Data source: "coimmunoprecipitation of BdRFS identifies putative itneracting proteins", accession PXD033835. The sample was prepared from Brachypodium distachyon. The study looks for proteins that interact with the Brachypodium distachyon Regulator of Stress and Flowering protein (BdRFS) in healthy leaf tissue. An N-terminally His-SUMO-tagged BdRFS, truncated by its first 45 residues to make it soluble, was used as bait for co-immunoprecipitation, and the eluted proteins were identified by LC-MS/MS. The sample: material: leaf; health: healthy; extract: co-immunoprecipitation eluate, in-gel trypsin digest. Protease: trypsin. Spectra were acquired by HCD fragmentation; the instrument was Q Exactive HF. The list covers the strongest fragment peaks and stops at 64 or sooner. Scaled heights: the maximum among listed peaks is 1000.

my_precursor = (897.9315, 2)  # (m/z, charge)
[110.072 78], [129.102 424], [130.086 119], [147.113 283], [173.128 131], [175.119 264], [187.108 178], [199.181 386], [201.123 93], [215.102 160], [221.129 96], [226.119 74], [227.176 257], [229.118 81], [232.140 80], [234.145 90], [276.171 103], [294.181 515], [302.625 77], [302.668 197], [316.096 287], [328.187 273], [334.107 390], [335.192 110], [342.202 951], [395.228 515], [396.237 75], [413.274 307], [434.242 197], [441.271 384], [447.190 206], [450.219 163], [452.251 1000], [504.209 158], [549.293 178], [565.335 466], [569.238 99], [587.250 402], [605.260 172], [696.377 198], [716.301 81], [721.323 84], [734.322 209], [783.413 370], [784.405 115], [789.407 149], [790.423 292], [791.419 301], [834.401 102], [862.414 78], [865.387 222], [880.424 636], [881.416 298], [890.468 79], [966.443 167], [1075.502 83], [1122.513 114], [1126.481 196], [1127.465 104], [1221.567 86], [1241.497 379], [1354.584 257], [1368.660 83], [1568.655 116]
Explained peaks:
  147.113 y1 +K
  234.145 y2 +S
  335.192 y3 +T
  450.219 y4 +D
  549.293 y5 +V
  865.387 y9
  966.443 y10 +T
  1126.481 y11 +C[Carbamidomethyl]
  1241.497 y12 +D
  1354.584 y13 +I
  1568.655 y15 +DV
  227.176 b2 +IL
  342.202 b3 +D
  441.271 b4 +V
  129.102 y1-18
  130.086 y1-17
  199.181 a2
  413.274 a4
  328.187 int. LDV
Putative peptide: ILDVIDC[Carbamidomethyl]TGSGDVDTSK
P(correct): 99%
Competing matches: none found
Monoisotopic mass: 1793.8353 Da; Precursor mass error: +7.3 ppm; Precursor neutral mass: 1793.848 Da; Order taken from the database: G9-D12